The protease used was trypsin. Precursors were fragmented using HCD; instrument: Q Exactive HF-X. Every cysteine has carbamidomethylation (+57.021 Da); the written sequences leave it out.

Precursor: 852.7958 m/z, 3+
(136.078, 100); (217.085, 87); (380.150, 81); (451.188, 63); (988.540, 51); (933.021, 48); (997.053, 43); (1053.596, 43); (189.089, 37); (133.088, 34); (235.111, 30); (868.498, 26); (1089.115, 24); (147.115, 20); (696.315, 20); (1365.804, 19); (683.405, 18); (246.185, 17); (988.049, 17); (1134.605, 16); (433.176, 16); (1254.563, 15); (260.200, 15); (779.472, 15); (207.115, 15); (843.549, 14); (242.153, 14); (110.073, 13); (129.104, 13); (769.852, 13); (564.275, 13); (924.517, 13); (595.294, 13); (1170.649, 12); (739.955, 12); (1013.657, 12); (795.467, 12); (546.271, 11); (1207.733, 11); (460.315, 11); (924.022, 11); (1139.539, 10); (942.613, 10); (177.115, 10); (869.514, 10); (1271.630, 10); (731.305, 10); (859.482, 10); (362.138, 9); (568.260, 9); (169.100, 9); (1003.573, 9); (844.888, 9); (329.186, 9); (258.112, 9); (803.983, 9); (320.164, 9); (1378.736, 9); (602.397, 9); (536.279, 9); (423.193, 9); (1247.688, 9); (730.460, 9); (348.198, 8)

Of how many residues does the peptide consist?
It contains 24 residues.

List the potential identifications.
#1 SEYALQEEQLGTGHAVLQAASLLK	confident

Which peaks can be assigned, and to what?
imm(Y) (136.078); b2 (217.085); b3 (380.150); b4 (451.188); y19-NH3^2 (988.540); y18^2 (933.021); y19^2 (997.053); y20^2 (1053.596); a2 (189.089); int(YA) (235.111); y17^2 (868.498); y21^2 (1089.115); y1 (147.115); y14 (1365.804); y14^2 (683.405); y19-H2O^2 (988.049); b4-H2O (433.176); y2 (260.200); int(YA-CO) (207.115); y8 (843.549); int(LQ) (242.153); imm(H) (110.073); y1-H2O (129.104); b5 (564.275); y18-NH3^2 (924.517); y22^2 (1170.649); y15^2 (739.955); y10 (1013.657); y16-NH3^2 (795.467); y12 (1207.733); y4 (460.315); y18-H2O^2 (924.022); y9 (942.613); b3-H2O (362.138); int(LGTG) (329.186); int(QE) (258.112); y16^2 (803.983); y6 (602.397); a5 (536.279); a4 (423.193); y7 (730.460); int(YAL) (348.198)

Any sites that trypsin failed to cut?
Zero.

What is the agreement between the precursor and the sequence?
Calc. m/z 852.7817, error +16.6 ppm.

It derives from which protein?
Bifunctional protein GlmU (glmU, A0AAW8R9D3, Carnobacterium divergens), residues 68 to 91.